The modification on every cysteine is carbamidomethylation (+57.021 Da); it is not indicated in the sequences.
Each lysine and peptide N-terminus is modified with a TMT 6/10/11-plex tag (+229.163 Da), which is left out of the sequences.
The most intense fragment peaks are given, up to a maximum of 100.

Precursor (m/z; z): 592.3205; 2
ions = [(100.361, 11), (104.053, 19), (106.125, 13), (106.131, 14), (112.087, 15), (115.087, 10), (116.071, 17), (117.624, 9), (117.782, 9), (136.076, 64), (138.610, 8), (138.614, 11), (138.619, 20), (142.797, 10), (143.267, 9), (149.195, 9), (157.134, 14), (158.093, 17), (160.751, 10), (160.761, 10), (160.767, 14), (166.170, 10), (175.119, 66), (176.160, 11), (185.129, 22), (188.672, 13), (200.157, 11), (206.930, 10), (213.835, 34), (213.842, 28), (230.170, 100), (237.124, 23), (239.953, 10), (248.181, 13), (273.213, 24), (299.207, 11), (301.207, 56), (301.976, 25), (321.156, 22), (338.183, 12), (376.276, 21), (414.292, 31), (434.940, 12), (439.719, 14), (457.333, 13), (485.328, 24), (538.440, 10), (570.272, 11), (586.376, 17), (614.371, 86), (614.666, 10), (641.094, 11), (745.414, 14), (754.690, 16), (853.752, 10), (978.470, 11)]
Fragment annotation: 104.053 is Imm-M, 112.087 is Imm-R-NH3, 136.076 is Imm-Y, 157.134 is internal LA-CO, 158.093 is y1-NH3+, 175.119 is y1+, 185.129 is internal LA, 230.170 is cleaved tag, 273.213 is a1+, 301.207 is b1+, 321.156 is y2-NH3+, 338.183 is y2+, 414.292 is b2+, 457.333 is a3+, 485.328 is b3+, 570.272 is y4+, 586.376 is a4+, 614.371 is b4+, 745.414 is b5+
First choice: ALAEMTYR, probability 99%
Modifications: only the fixed ones; Precursor error: -0.5 ppm; From protein: Double-strand break repair protein (mre11, Q9XYZ4); Protein positions: 466-473; Precursor neutral mass: 1182.626 Da

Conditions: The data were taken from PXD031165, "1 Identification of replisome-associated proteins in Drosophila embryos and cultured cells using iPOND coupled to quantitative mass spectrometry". The origin of the sample is Drosophila melanogaster. Recorded for this sample: material: whole embryos; time: 3-5 h after egg laying (post-MZT); extract: iPOND streptavidin pull-down of EdU-labelled nascent chromatin; multiplexed conditions: EdU pulse and thymidine chase replicates. Digestion of the proteins employed trypsin. Fragmented using HCD.